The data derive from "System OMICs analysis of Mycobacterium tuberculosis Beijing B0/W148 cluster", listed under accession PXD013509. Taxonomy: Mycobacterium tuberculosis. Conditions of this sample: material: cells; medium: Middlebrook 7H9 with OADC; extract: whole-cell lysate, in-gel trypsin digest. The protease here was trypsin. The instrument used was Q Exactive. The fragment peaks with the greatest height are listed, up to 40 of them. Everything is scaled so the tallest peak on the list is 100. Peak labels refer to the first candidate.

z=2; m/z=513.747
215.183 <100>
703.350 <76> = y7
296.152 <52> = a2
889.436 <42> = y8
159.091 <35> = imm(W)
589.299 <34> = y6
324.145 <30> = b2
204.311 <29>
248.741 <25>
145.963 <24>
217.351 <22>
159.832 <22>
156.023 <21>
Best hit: HWNAGANTR - 0.90
Monoisotopic mass: 1025.4791 Da | Cleavages seen: 3 of 8 | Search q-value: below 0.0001 | Protein: NADP-dependent alcohol dehydrogenase C (adhC, P9WQC5) | Residues: 169-177 | Protein's organism: Mycobacterium tuberculosis | Stretches of unproven order: A4-R9